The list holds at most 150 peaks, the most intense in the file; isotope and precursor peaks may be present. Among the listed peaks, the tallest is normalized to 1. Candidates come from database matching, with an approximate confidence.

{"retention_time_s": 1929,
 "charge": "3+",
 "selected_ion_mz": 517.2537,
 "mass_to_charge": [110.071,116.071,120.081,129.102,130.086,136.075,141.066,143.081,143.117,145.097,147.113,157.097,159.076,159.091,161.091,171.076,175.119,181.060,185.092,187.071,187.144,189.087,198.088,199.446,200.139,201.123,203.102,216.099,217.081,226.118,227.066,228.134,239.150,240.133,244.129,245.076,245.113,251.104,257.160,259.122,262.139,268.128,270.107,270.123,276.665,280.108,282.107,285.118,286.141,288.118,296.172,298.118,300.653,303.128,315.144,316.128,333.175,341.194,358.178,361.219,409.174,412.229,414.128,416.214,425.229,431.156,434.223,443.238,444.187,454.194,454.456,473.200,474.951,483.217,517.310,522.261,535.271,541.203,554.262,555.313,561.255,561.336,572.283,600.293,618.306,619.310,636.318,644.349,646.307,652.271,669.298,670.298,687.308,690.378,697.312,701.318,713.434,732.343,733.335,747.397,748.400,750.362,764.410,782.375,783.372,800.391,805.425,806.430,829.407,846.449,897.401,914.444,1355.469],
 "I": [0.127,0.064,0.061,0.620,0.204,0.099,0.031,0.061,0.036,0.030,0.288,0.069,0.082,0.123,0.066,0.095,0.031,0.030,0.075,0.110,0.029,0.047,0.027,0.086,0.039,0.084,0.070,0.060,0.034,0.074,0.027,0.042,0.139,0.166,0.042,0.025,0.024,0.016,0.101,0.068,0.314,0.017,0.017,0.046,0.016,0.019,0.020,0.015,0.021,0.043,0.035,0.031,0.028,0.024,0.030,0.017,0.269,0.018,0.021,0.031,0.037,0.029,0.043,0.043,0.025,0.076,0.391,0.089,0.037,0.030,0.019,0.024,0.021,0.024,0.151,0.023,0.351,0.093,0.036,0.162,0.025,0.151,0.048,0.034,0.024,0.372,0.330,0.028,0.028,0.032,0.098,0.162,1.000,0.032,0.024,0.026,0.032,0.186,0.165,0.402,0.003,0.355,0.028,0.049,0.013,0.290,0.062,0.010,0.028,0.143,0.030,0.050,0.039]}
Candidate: KQWEDLNTTTADK (prob. 99%)
Mass error: -1.8 ppm | Intensity explained: 60% | Backbone bonds with an ion: 11 of 12 | Protein: Spectrin beta chain (A0A3Q0KNV9) | Position in protein: 1365-1377 | Order taken from the database: K1-Q2
Identified fragments: [(147.113, "y1"), (262.139, "y2"), (333.175, "y3"), (434.223, "y4"), (535.271, "y5"), (636.318, "y6"), (750.362, "y7"), (554.262, "y10(2+)"), (257.160, "b2"), (443.238, "b3"), (572.283, "b4"), (687.308, "b5"), (800.391, "b6"), (129.102, "y1-18"), (130.086, "y1-17"), (244.129, "y2-18"), (245.113, "y2-17"), (416.214, "y4-18"), (618.306, "y6-18"), (733.335, "y7-17"), (239.150, "b2-18"), (240.133, "b2-17"), (120.081, "b2-18(2+)"), (425.229, "b3-18"), (669.298, "b5-18"), (782.375, "b6-18"), (897.401, "b7-17"), (600.293, "b10-18(2+)"), (185.092, "int(TT-18)"), (198.088, "int(NT-18)"), (200.139, "int(LN-28)"), (203.102, "int(TT)"), (216.099, "int(NT)"), (217.081, "int(ED-28)"), (227.066, "int(ED-18)"), (228.134, "int(LN)"), (245.076, "int(ED)"), (270.107, "int(TAD-18)"), (288.118, "int(TAD)"), (298.118, "int(WE-18)"), (315.144, "int(QW)"), (316.128, "int(WE)"), (431.156, "int(WED)"), (444.187, "int(QWE)"), (159.091, "W immonium"), (783.372, "b6-18+i")]
Looks chimeric with: GEVGESISVR (2+, m/z 516.77): y1 175.119, b2 187.071, b3 286.141, y3 361.219, y5 561.336, y6 690.378, y7 747.397

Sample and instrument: The sample is from Schistosoma mansoni. Sample conditions: material: esophageal fragment of adult worm; time: adult, 45 days after mouse infection. The proteins underwent trypsin digestion. Data acquired on Q Exactive HF.